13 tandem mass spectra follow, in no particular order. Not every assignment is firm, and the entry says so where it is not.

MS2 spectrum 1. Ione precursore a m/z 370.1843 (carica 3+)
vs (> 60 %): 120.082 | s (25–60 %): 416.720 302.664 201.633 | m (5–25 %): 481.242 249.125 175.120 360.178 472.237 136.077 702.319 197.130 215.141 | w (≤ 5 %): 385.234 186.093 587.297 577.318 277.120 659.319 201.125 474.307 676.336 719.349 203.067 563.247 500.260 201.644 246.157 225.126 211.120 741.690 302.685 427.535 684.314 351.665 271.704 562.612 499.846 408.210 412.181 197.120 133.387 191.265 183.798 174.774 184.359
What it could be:
#1 FELDSDARR (99%)
Share of listed intensity explained: 80%
Neutral mass: 1107.531 Da
Fragment ions:
- 120.08: imm F
- 416.72: y_7++
- 302.66: y_5++
- 201.63: y_3++
- 481.24: y_8++
- 249.13: a_2
- 175.12: y_1
- 360.18: y_6++
- 472.24: y_8-H2O++
- 702.32: y_6-NH3
- 385.23: y_3-NH3
- 587.30: y_5-NH3
- 277.12: b_2
- 719.35: y_6
- 203.07: internal DS
- 500.26: y_4-NH3
- 351.67: y_6-NH3++
- 408.21: y_7-NH3++

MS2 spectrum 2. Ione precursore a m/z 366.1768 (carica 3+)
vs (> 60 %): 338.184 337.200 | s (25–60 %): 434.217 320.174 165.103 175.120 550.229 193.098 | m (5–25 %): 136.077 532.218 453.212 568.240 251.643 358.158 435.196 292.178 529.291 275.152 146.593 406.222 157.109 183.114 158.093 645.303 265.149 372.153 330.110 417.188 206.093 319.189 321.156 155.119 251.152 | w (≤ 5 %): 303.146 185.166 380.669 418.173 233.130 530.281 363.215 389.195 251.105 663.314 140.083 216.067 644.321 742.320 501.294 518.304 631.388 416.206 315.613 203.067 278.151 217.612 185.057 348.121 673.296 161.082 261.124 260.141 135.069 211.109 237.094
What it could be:
#1 RYNLD[Dehydrated]DYR (45%)
#2 RYNLDD[Dehydrated]YR (10%)
#3 anything else (45%)
Neutral mass: 1095.509 Da
Fragment ions (best match):
- 338.18: y_2
- 434.22: b_3
- 320.17: b_2
- 175.12: y_1
- 550.23: y_4
- 136.08: imm Y
- 532.22: y_4-H2O
- 453.21: y_3
- 292.18: a_2
- 529.29: b_4-H2O
- 406.22: a_3
- 157.11: y_1-H2O
- 183.11: internal LD[Dehydrated]-CO
- 158.09: y_1-NH3
- 645.30: y_5-H2O
- 265.15: b_4-H2O++
- 417.19: b_3-NH3
- 321.16: y_2-NH3
- 303.15: b_2-NH3
- 380.67: y_6-NH3++
- 663.31: y_5
- 644.32: b_5
- 742.32: b_6-NH3
- 416.21: b_3-H2O
- 217.61: b_3++
- 161.08: y_2-NH3++
- 211.11: internal LD[Dehydrated]

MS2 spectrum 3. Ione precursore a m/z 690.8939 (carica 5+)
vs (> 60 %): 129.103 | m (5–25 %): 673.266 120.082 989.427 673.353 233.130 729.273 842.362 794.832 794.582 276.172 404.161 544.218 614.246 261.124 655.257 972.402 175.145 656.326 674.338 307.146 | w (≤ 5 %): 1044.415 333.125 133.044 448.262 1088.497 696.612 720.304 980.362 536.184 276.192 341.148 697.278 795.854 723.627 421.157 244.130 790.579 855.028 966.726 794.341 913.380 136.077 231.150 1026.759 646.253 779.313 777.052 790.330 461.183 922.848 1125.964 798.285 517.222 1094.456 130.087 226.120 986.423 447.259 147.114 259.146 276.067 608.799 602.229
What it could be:
#1 FKPYC[Carbamidomethyl]N[Deamidated]FDKYDEDHSGDDKVFLDC[Carbamidomethyl]FC[Carbamidomethyl]K (55%)
#2 FKPYC[Carbamidomethyl]NFDKYDEDHSGDDKVFLDC[Carbamidomethyl]FC[Carbamidomethyl]K picked at isotope +1 (5%)
#3 anything else (40%)
Neutral mass: 3449.433 Da
Fragment ions (best match):
- 129.10: y_1-H2O
- 120.08: imm F
- 989.43: y_7
- 729.27: y_5
- 842.36: y_6
- 276.17: b_2
- 614.25: y_4
- 972.40: y_23+++
- 307.15: y_2
- 133.04: imm C(cam)
- 1088.50: y_8
- 536.18: internal PYC[Carbamidomethyl]N[Deamidated]
- 795.85: y_13++
- 421.16: internal PYC[Carbamidomethyl]
- 913.38: y_15-NH3++
- 136.08: imm Y
- 1026.76: y_24+++
- 798.29: internal PYC[Carbamidomethyl]N[Deamidated]FD
- 130.09: y_1-NH3
- 986.42: y_16++
- 147.11: y_1
- 259.15: b_2-NH3
- 608.80: y_9++

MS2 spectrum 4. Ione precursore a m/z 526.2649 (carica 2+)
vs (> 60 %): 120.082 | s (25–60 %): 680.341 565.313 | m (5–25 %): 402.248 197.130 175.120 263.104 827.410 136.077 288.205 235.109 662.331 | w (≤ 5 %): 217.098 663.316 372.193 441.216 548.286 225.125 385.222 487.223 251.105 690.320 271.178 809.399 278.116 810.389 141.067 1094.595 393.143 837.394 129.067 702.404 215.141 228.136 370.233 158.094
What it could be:
#1 [Glu->pyro-Glu]-ELFDYNLR (75%)
#2 anything else (25%)
Neutral mass: 1050.515 Da
Fragment ions:
- 120.08: imm F
- 680.34: y_5
- 565.31: y_4
- 402.25: y_3
- 197.13: a_2
- 175.12: y_1
- 263.10: internal FD
- 827.41: y_6
- 136.08: imm Y
- 288.21: y_2
- 235.11: internal FD-CO
- 662.33: y_5-H2O
- 663.32: y_5-NH3
- 372.19: b_3
- 548.29: y_4-NH3
- 225.13: b_2
- 385.22: y_3-NH3
- 487.22: b_4
- 271.18: y_2-NH3
- 809.40: y_6-H2O
- 278.12: internal YN
- 810.39: y_6-NH3
- 393.14: internal DYN
- 228.14: internal NL
- 158.09: y_1-NH3

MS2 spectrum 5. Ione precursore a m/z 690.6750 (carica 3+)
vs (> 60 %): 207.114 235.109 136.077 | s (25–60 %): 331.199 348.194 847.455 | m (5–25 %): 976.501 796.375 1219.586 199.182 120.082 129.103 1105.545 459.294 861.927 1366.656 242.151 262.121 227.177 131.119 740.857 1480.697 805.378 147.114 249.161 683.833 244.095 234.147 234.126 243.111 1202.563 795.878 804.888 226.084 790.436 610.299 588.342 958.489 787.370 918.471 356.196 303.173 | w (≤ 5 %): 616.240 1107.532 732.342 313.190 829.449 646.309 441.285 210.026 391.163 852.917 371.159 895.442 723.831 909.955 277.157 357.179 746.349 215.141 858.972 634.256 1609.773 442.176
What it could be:
#1 AYLLQ[Deamidated]NFNEEGTTEKPSK (90%)
Share of listed intensity explained: 86%
Neutral mass: 2069.003 Da
Fragment ions:
- 207.11: a_2
- 235.11: b_2
- 136.08: imm Y
- 331.20: y_3
- 348.19: b_3
- 847.46: y_8
- 976.50: y_9
- 796.38: y_14-H2O++
- 1219.59: y_11
- 199.18: internal LL-CO
- 120.08: imm F
- 129.10: y_1-H2O
- 1105.55: y_10
- 459.29: y_4
- 861.93: y_15++
- 1366.66: y_12
- 262.12: internal NF
- 227.18: internal LL
- 740.86: y_13++
- 1480.70: y_13
- 805.38: y_14++
- 147.11: y_1
- 249.16: internal YL-CO
- 683.83: y_12++
- 244.10: internal Q[Deamidated]N
- 234.15: y_2
- 234.13: internal NF-CO
- 1202.56: y_11-NH3
- 790.44: y_7
- 610.30: y_11++
- 588.34: y_5
- 958.49: y_9-H2O
- 732.34: y_13-NH3++
- 313.19: y_3-H2O
- 829.45: y_8-H2O
- 441.29: y_4-H2O
- 391.16: internal Q[Deamidated]NF
- 852.92: y_15-H2O++
- 909.96: y_16-NH3++
- 277.16: internal YL
- 357.18: internal LQ[Deamidated]N

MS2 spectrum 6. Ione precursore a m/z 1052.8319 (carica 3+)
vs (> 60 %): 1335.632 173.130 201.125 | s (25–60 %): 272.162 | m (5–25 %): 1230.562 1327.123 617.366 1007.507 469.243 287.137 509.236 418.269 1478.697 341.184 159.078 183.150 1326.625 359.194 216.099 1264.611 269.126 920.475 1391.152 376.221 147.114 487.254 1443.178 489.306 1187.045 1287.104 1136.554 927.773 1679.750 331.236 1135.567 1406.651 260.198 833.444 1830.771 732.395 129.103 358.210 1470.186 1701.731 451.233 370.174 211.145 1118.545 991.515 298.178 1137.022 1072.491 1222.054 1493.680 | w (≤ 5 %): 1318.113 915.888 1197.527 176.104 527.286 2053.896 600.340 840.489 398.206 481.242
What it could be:
#1 TVASQPISTQTLVEGENDEQSSTDQASAIK + a sodium ion in place of a proton (+21.982 Da) (site open) (90%)
Neutral mass: 3155.474 Da
Fragment ions:
- 1335.63: y_25++
- 173.13: a_2
- 201.13: b_2
- 272.16: b_3
- 1230.56: y_23++
- 1327.12: y_25-NH3++
- 617.37: y_6
- 1007.51: y_10
- 469.24: b_5-H2O
- 287.14: internal ASQ
- 418.27: y_4
- 1478.70: y_28++
- 341.18: b_4-H2O
- 159.08: internal AS
- 183.15: internal PI-CO
- 1326.63: y_25-H2O++
- 359.19: b_4
- 216.10: internal SQ
- 1264.61: y_12
- 269.13: internal ASQ-H2O
- 920.48: y_9
- 1391.15: y_26-NH3++
- 147.11: y_1
- 487.25: b_5
- 1443.18: y_27++
- 489.31: y_5
- 1187.05: y_22++
- 1287.10: y_24++
- 1679.75: y_16
- 331.24: y_3
- 1135.57: y_11
- 260.20: y_2
- 833.44: y_8
- 1830.77: y_17
- 732.40: y_7
- 129.10: y_1-H2O
- 1470.19: y_28-NH3++
- 211.15: internal PI
- 1118.55: y_11-NH3
- 298.18: internal PIS
- 1072.49: y_20++
- 1222.05: y_23-NH3++
- 1493.68: y_14
- 915.89: y_17++
- 527.29: internal PISTQ
- 600.34: y_6-NH3

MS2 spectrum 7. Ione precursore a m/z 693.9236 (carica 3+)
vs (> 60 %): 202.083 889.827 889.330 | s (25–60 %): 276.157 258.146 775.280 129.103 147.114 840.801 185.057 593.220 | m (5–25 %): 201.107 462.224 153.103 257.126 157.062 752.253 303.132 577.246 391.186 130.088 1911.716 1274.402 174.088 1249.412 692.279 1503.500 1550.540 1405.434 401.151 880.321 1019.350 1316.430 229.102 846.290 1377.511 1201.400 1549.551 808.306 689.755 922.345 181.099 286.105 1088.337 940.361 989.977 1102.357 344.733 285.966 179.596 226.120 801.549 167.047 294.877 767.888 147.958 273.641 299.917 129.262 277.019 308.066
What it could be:
#1 SNTPMGDKDDD[Dehydrated]DDDDADEK (50%)
#2 SNTPMGDKD[Dehydrated]DDDDDDADEK (10%)
#3 SNTPMGDKDD[Dehydrated]DDDDDADEK (10%)
#4 SNTPMGDKDDDD[Dehydrated]DDDADEK (5%)
#5 anything else (25%)
Neutral mass: 2078.749 Da
Fragment ions (best match):
- 202.08: b_2
- 889.83: y_16++ iso1
- 889.33: y_16++
- 276.16: y_2
- 258.15: y_2-H2O
- 775.28: y_14++
- 129.10: y_1-H2O
- 147.11: y_1
- 840.80: y_15++
- 185.06: b_2-NH3
- 593.22: y_16+++
- 201.11: internal PM-CO
- 462.22: y_4
- 303.13: b_3
- 577.25: y_5
- 391.19: y_3
- 130.09: y_1-NH3
- 174.09: a_2
- 1249.41: y_11
- 692.28: y_6
- 401.15: internal PMGD
- 880.32: y_16-H2O++
- 1019.35: y_9
- 229.10: internal PM
- 1377.51: y_12
- 1549.55: y_14
- 922.35: y_8
- 286.11: b_3-NH3

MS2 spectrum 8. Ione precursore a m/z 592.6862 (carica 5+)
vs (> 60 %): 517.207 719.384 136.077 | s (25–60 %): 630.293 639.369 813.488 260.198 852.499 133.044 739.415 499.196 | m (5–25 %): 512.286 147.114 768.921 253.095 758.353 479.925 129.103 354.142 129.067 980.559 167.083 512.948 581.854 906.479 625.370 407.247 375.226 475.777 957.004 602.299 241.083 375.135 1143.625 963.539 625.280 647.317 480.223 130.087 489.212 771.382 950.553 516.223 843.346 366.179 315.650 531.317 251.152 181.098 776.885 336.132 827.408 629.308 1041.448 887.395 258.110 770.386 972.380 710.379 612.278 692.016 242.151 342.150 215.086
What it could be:
#1 HN[Deamidated]TYLQEC[Carbamidomethyl]TGQREPTYQLNIHDIK (98%)
Share of listed intensity explained: 60%
Neutral mass: 2958.395 Da
Fragment ions:
- 517.21: b_4
- 136.08: imm Y
- 630.29: b_5
- 260.20: y_2
- 852.50: y_7
- 133.04: imm C(cam)
- 739.42: y_6
- 499.20: b_4-H2O
- 512.29: y_4
- 147.11: y_1
- 253.10: b_2
- 758.35: b_6
- 129.10: y_1-H2O
- 354.14: b_3
- 980.56: y_8
- 906.48: y_15++
- 625.37: y_5
- 375.23: y_3
- 957.00: y_16++
- 602.30: a_5
- 1143.63: y_9
- 963.54: y_8-NH3
- 480.22: internal NIHD
- 130.09: y_1-NH3
- 489.21: a_4
- 366.18: internal IHD
- 315.65: b_5++
- 251.15: internal IH
- 336.13: b_3-H2O
- 887.40: b_7
- 258.11: internal QE
- 612.28: b_5-H2O
- 242.15: internal LQ

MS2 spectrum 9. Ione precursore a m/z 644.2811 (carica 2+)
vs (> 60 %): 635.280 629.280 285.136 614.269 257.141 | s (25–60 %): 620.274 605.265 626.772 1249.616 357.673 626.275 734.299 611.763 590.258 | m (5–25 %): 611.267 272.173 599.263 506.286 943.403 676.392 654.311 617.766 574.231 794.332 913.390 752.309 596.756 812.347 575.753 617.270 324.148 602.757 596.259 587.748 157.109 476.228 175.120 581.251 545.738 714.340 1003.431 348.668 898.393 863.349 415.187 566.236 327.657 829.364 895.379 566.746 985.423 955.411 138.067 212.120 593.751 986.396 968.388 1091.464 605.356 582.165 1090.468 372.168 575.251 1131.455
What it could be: no reliable match
Neutral mass: 1286.548 Da

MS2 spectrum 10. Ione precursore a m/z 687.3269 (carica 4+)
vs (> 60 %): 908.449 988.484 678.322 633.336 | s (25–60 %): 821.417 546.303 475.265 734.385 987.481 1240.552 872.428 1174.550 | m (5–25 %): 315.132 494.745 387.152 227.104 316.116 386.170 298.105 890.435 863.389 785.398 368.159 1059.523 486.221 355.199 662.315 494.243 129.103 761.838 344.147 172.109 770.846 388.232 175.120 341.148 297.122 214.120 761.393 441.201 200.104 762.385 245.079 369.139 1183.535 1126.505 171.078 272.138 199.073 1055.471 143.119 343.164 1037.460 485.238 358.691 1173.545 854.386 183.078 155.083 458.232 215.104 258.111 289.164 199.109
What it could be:
#1 VN[Deamidated]EAAPEKPQDDSGTAGGISSTSASVNR (75%)
#2 VNEAAPEKPQ[Deamidated]DDSGTAGGISSTSASVNR (15%)
#3 VNEAAPEKPQDDSGTAGGISSTSASVNR picked at isotope +1 (5%)
Neutral mass: 2745.278 Da
Fragment ions (best match):
- 908.45: y_9
- 633.34: y_6
- 821.42: y_8
- 546.30: y_5
- 475.27: y_4
- 734.39: y_7
- 387.15: internal N[Deamidated]EAA
- 227.10: internal PE
- 316.12: internal N[Deamidated]EA
- 298.11: internal N[Deamidated]EA-H2O
- 890.44: y_9-H2O
- 863.39: b_18++
- 486.22: b_5
- 355.20: internal PEK
- 761.84: b_15-H2O++
- 344.15: b_3
- 770.85: b_15++
- 388.23: y_3
- 175.12: y_1
- 341.15: internal PQD
- 214.12: internal VN
- 245.08: internal N[Deamidated]E
- 272.14: y_2-NH3
- 358.69: y_7-H2O++
- 854.39: b_18-H2O++
- 215.10: b_2
- 289.16: y_2
- 199.11: internal PE-CO

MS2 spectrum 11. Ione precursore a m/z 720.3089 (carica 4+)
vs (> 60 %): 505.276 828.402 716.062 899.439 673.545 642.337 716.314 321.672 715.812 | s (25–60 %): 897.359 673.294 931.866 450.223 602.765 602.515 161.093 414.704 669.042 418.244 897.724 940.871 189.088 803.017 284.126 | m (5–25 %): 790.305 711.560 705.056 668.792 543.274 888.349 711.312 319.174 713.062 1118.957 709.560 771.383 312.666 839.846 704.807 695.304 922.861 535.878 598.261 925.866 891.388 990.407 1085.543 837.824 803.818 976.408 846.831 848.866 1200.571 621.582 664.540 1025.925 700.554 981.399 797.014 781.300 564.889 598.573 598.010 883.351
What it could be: no confident match
Neutral mass: 2877.206 Da

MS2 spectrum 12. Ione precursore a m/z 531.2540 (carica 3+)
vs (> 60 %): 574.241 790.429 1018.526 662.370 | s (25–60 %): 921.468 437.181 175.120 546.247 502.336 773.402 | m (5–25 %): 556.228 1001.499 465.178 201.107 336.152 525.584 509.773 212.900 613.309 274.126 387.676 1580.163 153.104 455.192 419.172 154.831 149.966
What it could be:
#1 HTT[Dehydrated]DHPMQC[Carbamidomethyl]ILTR (35%)
#2 HT[Dehydrated]TDHPMQC[Carbamidomethyl]ILTR (35%)
#3 HTTD[Dehydrated]HPMQC[Carbamidomethyl]ILTR (20%)
Neutral mass: 1590.740 Da
Fragment ions (best match):
- 574.24: b_5
- 790.43: y_6
- 1018.53: y_8
- 662.37: y_5
- 921.47: y_7
- 437.18: b_4
- 175.12: y_1
- 546.25: a_5
- 502.34: y_4
- 773.40: y_6-NH3
- 556.23: b_5-H2O
- 1001.50: y_8-NH3
- 336.15: b_6++
- 525.58: parent-NH3+++
- 274.13: internal C[Carbamidomethyl]I
- 419.17: b_4-H2O

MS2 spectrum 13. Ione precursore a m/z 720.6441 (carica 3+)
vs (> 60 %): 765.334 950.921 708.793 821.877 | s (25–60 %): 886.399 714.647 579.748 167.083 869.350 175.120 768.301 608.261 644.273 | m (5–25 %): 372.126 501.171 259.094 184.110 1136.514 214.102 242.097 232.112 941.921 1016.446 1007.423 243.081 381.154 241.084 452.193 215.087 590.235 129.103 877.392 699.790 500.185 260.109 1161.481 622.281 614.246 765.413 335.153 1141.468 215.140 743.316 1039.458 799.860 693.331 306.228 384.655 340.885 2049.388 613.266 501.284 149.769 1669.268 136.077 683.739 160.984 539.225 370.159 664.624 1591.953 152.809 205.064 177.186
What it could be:
#1 QMEELIEEPGLTC[Carbamidomethyl]C[Carbamidomethyl]IC[Carbamidomethyl]R, carrying a sodium ion in place of a proton (+21.982 Da) at an undetermined site (90%)
Neutral mass: 2158.910 Da
Fragment ions:
- 765.33: y_12++
- 950.92: y_15++
- 708.79: y_11++
- 821.88: y_13++
- 886.40: y_14++
- 714.65: parent-H2O+++
- 869.35: y_6
- 175.12: y_1
- 768.30: y_5
- 644.27: y_10++
- 372.13: b_3-NH3
- 501.17: b_4-NH3
- 259.09: internal EE
- 1136.51: y_9
- 242.10: b_2-H2O
- 232.11: a_2
- 941.92: y_15-H2O++
- 1016.45: y_16++
- 243.08: b_2-NH3
- 241.08: internal EE-H2O
- 877.39: y_14-H2O++
- 699.79: y_11-H2O++
- 500.19: b_4-H2O
- 260.11: b_2
- 1161.48: b_10-NH3
- 335.15: y_2
- 215.14: internal LT
- 1039.46: y_8
- 384.66: y_5++
- 613.27: b_5-H2O

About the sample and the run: Protease for the digest: trypsin. Precursors were fragmented using HCD; instrument: Orbitrap Exploris 480.